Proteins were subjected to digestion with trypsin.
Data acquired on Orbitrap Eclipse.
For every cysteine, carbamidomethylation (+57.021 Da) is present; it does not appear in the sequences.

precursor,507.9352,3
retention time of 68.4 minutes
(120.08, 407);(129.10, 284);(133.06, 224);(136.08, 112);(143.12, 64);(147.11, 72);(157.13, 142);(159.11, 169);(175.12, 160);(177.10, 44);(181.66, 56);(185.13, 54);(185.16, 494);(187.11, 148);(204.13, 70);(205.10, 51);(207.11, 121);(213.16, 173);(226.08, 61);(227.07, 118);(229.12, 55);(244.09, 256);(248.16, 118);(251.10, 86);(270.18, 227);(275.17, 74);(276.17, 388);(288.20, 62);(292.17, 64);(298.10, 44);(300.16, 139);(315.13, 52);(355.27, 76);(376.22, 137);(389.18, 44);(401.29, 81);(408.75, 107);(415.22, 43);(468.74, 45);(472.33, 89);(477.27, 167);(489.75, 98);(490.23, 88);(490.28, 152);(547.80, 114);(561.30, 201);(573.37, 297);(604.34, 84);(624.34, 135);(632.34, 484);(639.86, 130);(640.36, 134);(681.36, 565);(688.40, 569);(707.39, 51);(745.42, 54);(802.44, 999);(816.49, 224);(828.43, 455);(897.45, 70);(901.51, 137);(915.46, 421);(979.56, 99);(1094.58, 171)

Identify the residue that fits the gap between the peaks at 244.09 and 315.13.
The step is 71.04; alanine (A) has residue mass 71.04 and matches it.

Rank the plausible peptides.
DQAIDYKDTALLR
Est. probability: 0.99
Alternative assignments: nothing close

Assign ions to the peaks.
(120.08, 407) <?>;(129.10, 284) <?>;(133.06, 224) <?>;(136.08, 112) <Imm-Y>;(143.12, 64) <?>;(147.11, 72) <?>;(157.13, 142) <?>;(159.11, 169) <?>;(175.12, 160) <y1+>;(177.10, 44) <?>;(181.66, 56) <?>;(185.13, 54) <?>;(185.16, 494) <?>;(187.11, 148) <?>;(204.13, 70) <?>;(205.10, 51) <?>;(207.11, 121) <?>;(213.16, 173) <?>;(226.08, 61) <b2-H2O+>;(227.07, 118) <b2-NH3+>;(229.12, 55) <?>;(244.09, 256) <b2+>;(248.16, 118) <?>;(251.10, 86) <?>;(270.18, 227) <?>;(275.17, 74) <?>;(276.17, 388) <?>;(288.20, 62) <y2+>;(292.17, 64) <?>;(298.10, 44) <b3-NH3+>;(300.16, 139) <int. AID>;(315.13, 52) <b3+>;(355.27, 76) <?>;(376.22, 137) <?>;(389.18, 44) <?>;(401.29, 81) <y3+>;(408.75, 107) <y7++>;(415.22, 43) <?>;(468.74, 45) <?>;(472.33, 89) <y4+>;(477.27, 167) <?>;(489.75, 98) <?>;(490.23, 88) <?>;(490.28, 152) <y8++>;(547.80, 114) <y9++>;(561.30, 201) <?>;(573.37, 297) <y5+>;(604.34, 84) <y10++>;(624.34, 135) <?>;(632.34, 484) <?>;(639.86, 130) <y11++>;(640.36, 134) <y11++ isotope>;(681.36, 565) <?>;(688.40, 569) <y6+>;(707.39, 51) <?>;(745.42, 54) <?>;(802.44, 999) <?>;(816.49, 224) <y7+>;(828.43, 455) <?>;(897.45, 70) <?>;(901.51, 137) <?>;(915.46, 421) <?>;(979.56, 99) <y8+>;(1094.58, 171) <y9+>

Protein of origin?
Small ribosomal subunit protein bS18A (rpsR1, P9WH49), residues 27 to 39.

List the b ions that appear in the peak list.
b2 and b3.

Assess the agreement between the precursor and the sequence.
m/z calculated: 507.9351. Resulting error: +0.2 ppm.